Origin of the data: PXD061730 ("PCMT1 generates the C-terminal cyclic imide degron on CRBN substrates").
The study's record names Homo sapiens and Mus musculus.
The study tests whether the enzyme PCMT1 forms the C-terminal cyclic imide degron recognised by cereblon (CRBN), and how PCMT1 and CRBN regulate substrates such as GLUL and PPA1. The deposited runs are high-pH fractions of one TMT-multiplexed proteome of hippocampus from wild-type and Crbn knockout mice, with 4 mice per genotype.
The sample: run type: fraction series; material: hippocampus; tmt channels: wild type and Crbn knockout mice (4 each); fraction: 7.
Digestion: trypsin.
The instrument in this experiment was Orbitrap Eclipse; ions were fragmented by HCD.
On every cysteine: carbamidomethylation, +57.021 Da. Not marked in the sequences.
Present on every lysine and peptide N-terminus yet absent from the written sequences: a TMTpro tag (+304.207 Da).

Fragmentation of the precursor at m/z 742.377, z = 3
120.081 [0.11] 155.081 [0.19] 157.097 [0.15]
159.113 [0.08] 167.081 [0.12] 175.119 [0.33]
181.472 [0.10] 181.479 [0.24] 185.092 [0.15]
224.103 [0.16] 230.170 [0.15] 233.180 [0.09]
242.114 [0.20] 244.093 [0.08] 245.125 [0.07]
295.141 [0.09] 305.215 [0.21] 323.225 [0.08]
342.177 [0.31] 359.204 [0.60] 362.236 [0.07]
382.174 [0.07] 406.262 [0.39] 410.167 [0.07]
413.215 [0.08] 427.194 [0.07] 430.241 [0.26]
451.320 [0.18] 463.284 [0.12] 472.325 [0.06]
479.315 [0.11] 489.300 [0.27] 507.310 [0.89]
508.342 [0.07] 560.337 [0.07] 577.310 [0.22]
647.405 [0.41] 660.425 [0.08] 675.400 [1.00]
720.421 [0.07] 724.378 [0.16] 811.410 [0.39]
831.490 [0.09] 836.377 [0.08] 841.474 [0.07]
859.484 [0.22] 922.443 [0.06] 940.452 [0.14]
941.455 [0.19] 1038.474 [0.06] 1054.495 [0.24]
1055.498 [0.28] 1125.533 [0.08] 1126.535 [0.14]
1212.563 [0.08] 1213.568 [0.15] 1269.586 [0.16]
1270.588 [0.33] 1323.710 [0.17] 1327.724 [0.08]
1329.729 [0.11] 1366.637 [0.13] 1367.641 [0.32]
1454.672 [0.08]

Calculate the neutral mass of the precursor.
Neutral mass = 3 × (m/z − 1.00728) = 2224.109 Da.

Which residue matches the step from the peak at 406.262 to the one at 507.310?
The observed gap, 101.048, agrees with the residue mass of threonine (T), 101.048.

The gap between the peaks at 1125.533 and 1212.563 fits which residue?
The peaks are 87.030 apart, matching serine (S) with residue mass 87.032.

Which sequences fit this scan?
TTPAPSPGSANESFFAPSR
How sure: firm

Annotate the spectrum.
  120.081 immonium F
  155.081 int. PG
  157.097 int. PS-CO
  167.081 int. PS-H2O
  175.119 y1
  185.092 int. PS
  224.103 int. SPG-H2O
  242.114 int. SPG
  244.093 int. NE
  245.125 y2-NH3
  305.215 whole tag
  342.177 y3-NH3
  359.204 y3
  382.174 int. SFF
  406.262 b1
  413.215 y4-NH3
  427.194 int. PGSAN
  430.241 y4
  479.315 a2
  489.300 b2-H2O
  507.310 b2
  577.310 y5
  647.405 a4
  675.400 b4
  724.378 y6
  811.410 y7
  831.490 a6
  841.474 b6-H2O
  859.484 b6
  922.443 y8-H2O
  940.452 y8
  1054.495 y9
  1055.498 y9 13C
  1125.533 y10
  1212.563 y11
  1269.586 y12
  1366.637 y13

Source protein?
Mid1-interacting protein 1 (Mid1ip1, Q9CQ20, Mus musculus), residues 66 to 84.

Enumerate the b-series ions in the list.
b1, b2, b4 and b6.

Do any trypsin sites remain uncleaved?
Missed sites: 0.